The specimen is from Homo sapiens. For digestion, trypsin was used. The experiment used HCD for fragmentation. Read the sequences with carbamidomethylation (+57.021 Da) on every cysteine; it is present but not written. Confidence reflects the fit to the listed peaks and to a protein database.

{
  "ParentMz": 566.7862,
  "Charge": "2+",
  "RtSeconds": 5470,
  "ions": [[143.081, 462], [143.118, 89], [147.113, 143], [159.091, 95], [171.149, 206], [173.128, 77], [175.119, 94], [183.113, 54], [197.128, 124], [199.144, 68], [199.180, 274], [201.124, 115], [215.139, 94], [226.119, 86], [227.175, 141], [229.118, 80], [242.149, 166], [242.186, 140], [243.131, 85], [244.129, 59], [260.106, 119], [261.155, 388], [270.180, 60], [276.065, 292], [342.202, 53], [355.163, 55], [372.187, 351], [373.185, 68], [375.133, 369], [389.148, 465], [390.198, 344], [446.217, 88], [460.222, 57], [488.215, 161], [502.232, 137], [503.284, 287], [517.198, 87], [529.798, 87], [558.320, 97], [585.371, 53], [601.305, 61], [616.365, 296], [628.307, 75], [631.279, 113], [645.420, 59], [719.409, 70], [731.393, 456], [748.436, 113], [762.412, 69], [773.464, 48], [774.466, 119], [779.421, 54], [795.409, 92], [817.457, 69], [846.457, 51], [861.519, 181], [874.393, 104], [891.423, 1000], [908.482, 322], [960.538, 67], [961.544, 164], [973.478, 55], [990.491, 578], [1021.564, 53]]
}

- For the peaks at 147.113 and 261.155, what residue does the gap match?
  Between the peaks lies a gap of 114.042, matching asparagine (N), for which the residue mass is 114.043.

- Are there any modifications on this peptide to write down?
  Yes, report carbamylation on the N-terminus.

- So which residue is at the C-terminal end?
  Residue: lysine (K).

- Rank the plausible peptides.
  [+43.0058]-VVCDLIENK (99%)

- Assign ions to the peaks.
  m/z 147.113: y(1)
m/z 261.155: y(2)
m/z 390.198: y(3)
m/z 503.284: y(4)
m/z 616.365: y(5)
m/z 731.393: y(6)
m/z 891.423: y(7)
m/z 446.217: y(7)^2
m/z 990.491: y(8)
m/z 143.081: b(1)
m/z 242.149: b(2)
m/z 244.129: y(2)-NH3
m/z 372.187: y(3)-H2O
m/z 874.393: y(7)-NH3
m/z 199.180: internal-LI-CO
m/z 201.124: internal-DL-CO
m/z 215.139: internal-IE-CO
m/z 227.175: internal-LI
m/z 229.118: internal-DL
m/z 243.131: internal-IE
m/z 260.106: internal-VC
m/z 276.065: internal-CD
m/z 342.202: internal-DLI
m/z 375.133: internal-VCD
m/z 389.148: internal-CDL
m/z 488.215: internal-VCDL
m/z 502.232: internal-CDLI

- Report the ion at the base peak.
  The signal at m/z 891.423 corresponds to y(7), namely the last 7 residues (CDLIENK), charge 1+.